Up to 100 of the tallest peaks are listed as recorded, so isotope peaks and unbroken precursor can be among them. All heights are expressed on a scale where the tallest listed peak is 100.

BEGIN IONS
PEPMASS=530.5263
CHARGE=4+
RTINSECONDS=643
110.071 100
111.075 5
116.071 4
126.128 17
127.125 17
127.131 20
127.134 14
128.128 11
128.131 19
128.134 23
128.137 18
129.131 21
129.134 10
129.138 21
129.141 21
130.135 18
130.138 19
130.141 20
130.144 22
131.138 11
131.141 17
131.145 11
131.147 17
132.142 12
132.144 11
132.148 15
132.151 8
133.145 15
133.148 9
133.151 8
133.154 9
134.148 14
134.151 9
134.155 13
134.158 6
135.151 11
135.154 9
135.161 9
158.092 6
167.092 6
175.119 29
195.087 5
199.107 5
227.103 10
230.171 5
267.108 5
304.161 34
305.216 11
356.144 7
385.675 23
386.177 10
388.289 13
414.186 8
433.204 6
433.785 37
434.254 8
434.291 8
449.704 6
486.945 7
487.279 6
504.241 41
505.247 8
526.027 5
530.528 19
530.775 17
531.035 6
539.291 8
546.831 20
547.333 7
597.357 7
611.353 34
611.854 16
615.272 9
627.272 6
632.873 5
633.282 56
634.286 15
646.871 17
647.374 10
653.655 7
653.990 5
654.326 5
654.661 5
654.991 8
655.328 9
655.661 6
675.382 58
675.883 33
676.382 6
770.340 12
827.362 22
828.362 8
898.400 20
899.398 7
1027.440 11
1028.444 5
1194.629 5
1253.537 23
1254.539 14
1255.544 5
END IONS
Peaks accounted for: 175.119: y1 | 304.161: y2 | 433.204: y3 | 504.241: y4 | 633.282: y5 | 770.340: y6 | 385.675: y6 2+ | 827.362: y7 | 414.186: y7 2+ | 898.400: y8 | 449.704: y8 2+ | 1027.440: y9 | 1253.537: y11 | 627.272: y11 2+ | 434.254: b1 | 433.785: b2 2+ | 546.831: b4 2+ | 611.353: b5 2+ | 646.871: b6 2+ | 675.382: b7 2+ | 539.291: b9 3+ | 158.092: y1-NH3 | 615.272: y5-H2O | 526.027: precursor-H2O 4+ | 530.528: precursor 4+ | 167.092: int GH-CO | 195.087: int GH | 199.107: int PE-CO | 227.103: int PE | 267.108: int HE | 356.144: int PEE | 110.071: immonium H | 305.216: tag ion | 126.128: reporter ion | 127.125: reporter ion | 127.131: reporter ion | 127.134: reporter ion | 128.128: reporter ion | 128.131: reporter ion | 128.134: reporter ion | 128.137: reporter ion | 129.131: reporter ion | 129.134: reporter ion | 129.138: reporter ion | 129.141: reporter ion | 130.135: reporter ion | 130.138: reporter ion | 130.141: reporter ion | 130.144: reporter ion | 131.138: reporter ion | 131.141: reporter ion | 131.145: reporter ion | 131.147: reporter ion | 132.142: reporter ion | 132.144: reporter ion | 132.148: reporter ion | 132.151: reporter ion | 133.145: reporter ion | 133.148: reporter ion | 133.151: reporter ion | 133.154: reporter ion | 134.148: reporter ion | 134.151: reporter ion | 134.155: reporter ion | 134.158: reporter ion | 135.151: reporter ion | 135.154: reporter ion | 135.161: reporter ion | 111.075: immonium H 13C | 386.177: y6 2+ 13C | 505.247: y4 13C | 530.775: precursor 4+ 13C | 547.333: b4 2+ 13C | 611.854: b5 2+ 13C | 634.286: y5 13C | 647.374: b6 2+ 13C | 675.883: b7 2+ 13C | 676.382: b7 2+ 13C2 | 828.362: y7 13C | 899.398: y8 13C | 1028.444: y9 13C | 1254.539: y11 13C | 1255.544: y11 13C2
Potential peptides: {"(+304.21)-EK(+304.21)PEEAGHEAEER": "90%"}
Mods: a TMTpro tag on the N-terminus and a TMTpro tag on K2 | Error: -3.7 ppm | Explained intensity: 92% | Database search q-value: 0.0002 | Protein's organism: Homo sapiens | Observed mass: 2118.076 Da | Stretches of unproven order: P3-E4

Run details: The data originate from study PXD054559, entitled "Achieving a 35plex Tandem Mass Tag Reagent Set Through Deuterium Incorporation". The sample was obtained from Homo sapiens. Recorded for this sample: material: cells. The protease used was trypsin. Fragmentation method: HCD.